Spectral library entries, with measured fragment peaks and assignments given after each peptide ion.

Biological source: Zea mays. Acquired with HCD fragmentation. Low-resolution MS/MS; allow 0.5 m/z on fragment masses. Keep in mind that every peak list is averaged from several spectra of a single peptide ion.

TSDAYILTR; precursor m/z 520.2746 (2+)
120.1; 26%
171.0; 23% <b2-H2O>
260.1; 7%
279.1; 18%
350.1; 16%
372.2; 13% <y3-NH3>
389.2; 41% <y3>
496.1; 21%
502.2; 79% <y4>
503.3; 17% <y4 13C>
625.2; 33%
647.3; 10% <y5-H2O>
665.3; 93% <y5>
736.4; 71% <y6>
737.4; 31% <y6 13C>
794.3; 15%
851.4; 100% <y7>
939.4; 17%
Confidence: very strong

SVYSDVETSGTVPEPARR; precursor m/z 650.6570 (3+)
129.4; 2%
136.0; 33% <immonium Y>
137.0; 2%
159.1; 43% <a2>
160.1; 3%
175.1; 7% <y1>
187.2; 12% <b2>
201.2; 1%
223.1; 4%
229.2; 2%
251.2; 3%
302.2; 1%
305.2; 1%
343.3; 1%
348.2; 3%
350.2; 2% <b3>
363.3; 4% <y6(2+)>
366.2; 5%
412.6; 1%
437.2; 2% <b4>
465.3; 1%
482.4; 3% <y4-NH3>
492.0; 3% <y9(2+)>
499.4; 7% <y4>
500.4; 2% <y4 13C>
516.2; 1%
535.5; 4% <y10(2+)>
551.4; 2%
552.4; 1%
569.4; 1%
577.0; 2% <y11-H2O(2+)>
586.0; 17% <y11(2+)>
587.0; 2%
641.6; 6%
665.5; 1%
678.2; 1%
691.1; 4%
700.1; 43% <y13(2+)>
701.0; 5%
708.5; 8% <y6-NH3>
709.5; 2% <y6-NH3 13C>
725.5; 6% <y6>
726.5; 2% <y6 13C>
748.7; 3%
757.7; 25% <y14(2+)>
758.5; 5%
759.5; 1%
779.0; 2%
792.2; 4%
801.2; 59% <y15(2+)>
802.1; 6%
806.1; 3%
807.4; 2%
860.7; 2%
864.8; 2%
873.7; 11% <y16-H2O(2+)>
874.5; 2%
882.7; 100% <y16(2+)>
883.6; 18%
884.6; 1%
922.5; 1%
965.7; 1%
1052.7; 2%
1153.7; 2%
Confidence: very strong